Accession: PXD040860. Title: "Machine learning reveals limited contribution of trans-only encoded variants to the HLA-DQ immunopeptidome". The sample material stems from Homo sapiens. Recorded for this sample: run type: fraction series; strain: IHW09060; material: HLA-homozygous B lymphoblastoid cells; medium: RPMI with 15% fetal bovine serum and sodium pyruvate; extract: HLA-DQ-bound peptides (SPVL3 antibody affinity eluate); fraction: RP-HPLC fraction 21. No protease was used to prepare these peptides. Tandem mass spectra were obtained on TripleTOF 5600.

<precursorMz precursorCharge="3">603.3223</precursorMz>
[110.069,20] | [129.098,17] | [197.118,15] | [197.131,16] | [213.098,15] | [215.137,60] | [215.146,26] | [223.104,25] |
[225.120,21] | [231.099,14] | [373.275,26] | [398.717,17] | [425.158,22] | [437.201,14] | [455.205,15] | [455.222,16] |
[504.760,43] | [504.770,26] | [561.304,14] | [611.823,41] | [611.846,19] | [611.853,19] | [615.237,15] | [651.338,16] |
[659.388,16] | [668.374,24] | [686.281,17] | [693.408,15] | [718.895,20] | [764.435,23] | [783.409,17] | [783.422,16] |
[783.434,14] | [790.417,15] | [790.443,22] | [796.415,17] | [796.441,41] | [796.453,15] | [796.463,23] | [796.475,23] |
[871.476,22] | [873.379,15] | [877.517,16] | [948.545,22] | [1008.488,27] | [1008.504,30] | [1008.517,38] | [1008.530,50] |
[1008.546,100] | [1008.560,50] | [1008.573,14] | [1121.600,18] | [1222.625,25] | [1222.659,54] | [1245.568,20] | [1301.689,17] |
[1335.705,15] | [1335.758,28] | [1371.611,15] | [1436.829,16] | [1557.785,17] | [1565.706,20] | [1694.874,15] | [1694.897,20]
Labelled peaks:
  213.10 y2
  796.44 y7
  398.72 y7^2
  1008.52 y9
  504.76 y9^2
  1121.60 y10
  561.30 y10^2
  1222.66 y11
  611.82 y11^2
  1335.76 y12
  668.37 y12^2
  718.90 y13^2
  783.42 y14^2
  225.12 b2-18
  455.22 b4-18
  215.14 a2
  110.07 immonium H
Leading candidate: ELETITIPDLRGKEGH, probability 99%
PTMs: none
Elemental formula: C78H130N22O27
Bonds covered: 8 of 15
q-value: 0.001
Protein: Phospholipid transfer protein (PLTP, P55058)
Organism: Homo sapiens
Neutral mass: 1806.945 Da